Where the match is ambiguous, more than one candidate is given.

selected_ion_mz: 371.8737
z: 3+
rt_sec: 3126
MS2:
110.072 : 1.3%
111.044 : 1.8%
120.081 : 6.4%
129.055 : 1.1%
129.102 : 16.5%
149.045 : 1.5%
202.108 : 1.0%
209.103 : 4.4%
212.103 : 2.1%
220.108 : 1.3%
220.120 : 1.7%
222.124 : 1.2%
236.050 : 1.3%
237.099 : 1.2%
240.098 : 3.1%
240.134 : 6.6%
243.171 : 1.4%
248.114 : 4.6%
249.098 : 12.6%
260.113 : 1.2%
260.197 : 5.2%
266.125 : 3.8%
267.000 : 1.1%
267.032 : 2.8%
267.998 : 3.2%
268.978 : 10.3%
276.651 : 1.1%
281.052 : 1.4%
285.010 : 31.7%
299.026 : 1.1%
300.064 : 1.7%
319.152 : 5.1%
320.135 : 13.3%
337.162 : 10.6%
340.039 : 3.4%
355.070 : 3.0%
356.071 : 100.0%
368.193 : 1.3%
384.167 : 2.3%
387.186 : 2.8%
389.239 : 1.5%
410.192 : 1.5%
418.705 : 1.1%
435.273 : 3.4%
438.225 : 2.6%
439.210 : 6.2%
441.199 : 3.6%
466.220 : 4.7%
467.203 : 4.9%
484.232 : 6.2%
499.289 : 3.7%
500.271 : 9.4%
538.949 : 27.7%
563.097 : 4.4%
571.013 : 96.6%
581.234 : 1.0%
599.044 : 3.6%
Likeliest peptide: QHAFIQEKI
Certainty: 99%
Chemical formula: C51H80N14O14
Share of listed intensity explained: 21%
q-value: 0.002
Species: Homo sapiens
Neutral mass: 1112.599 Da
Order not fixed by the main ion series: Q1-H2, I5-Q6, K8-I9
Marked peaks: 110.072 imm. H | 120.081 imm. F | 243.171 y2-NH3 | 248.114 b2-H2O | 249.098 b2-NH3 | 260.197 y2 | 266.125 b2 | 319.152 b3-H2O | 320.135 b3-NH3 | 337.162 b3 | 389.239 y3 | 418.705 b7-H2O^2 | 466.220 b4-H2O | 467.203 b4-NH3 | 484.232 b4 | 499.289 y4-H2O | 500.271 y4-NH3

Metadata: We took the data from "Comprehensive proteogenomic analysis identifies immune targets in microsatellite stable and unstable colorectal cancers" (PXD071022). The analysed material came from Homo sapiens. Recorded for this sample: material: primary tumor tissue (colon); clinical group: colorectal adenocarcinoma; extract: HLA class I peptides (W6/32 immunoprecipitation). Digestion protocol: none (no protease). MS/MS acquired on Orbitrap Ascend.